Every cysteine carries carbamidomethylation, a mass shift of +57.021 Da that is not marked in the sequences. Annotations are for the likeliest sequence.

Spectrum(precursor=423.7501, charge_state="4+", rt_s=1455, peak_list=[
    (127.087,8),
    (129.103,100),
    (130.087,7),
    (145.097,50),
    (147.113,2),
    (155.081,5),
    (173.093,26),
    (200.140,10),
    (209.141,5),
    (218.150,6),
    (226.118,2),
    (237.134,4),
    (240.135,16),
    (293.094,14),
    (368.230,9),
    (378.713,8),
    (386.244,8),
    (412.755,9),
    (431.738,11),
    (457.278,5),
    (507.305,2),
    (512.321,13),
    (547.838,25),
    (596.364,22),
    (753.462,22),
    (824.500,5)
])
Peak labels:
129.103,y1-H2O
130.087,y1-NH3
145.097,y3²⁺
147.113,y1
155.081,b2-H2O
173.093,b2
200.140,y2-H2O
218.150,y2
226.118,b3-H2O
240.135,int. PAA
368.230,y4-H2O
386.244,y4
412.755,y9²⁺
507.305,y16³⁺
512.321,y11²⁺
547.838,y12²⁺
596.364,y13²⁺
824.500,y9
Top candidate: TAAEKPAAKPAAAKPAAK (prob. 85%); alternatively TAAEKPAAKPAAKPAAAK (prob. 5%)
The fragments do not clearly separate these candidates.
Elemental formula: C75H130N22O22
Precursor error: -1.0 ppm
Matched intensity: 80%
Cleavages seen: 9 of 17
Observed mass: 1690.971 Da
Residues the ladder does not order: T1-A2, A3-K5, A8-K9, P10-K14

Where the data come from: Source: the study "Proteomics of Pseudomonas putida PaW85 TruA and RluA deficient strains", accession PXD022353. Derived from Pseudomonas putida KT2440. Sample details: strain: PaW85 (KT2440 isogenic); material: whole cells; genotype: wild type; medium: M9 glucose + casamino acids; time: mid-log phase. Protease used: trypsin. The data come from LTQ Orbitrap XL.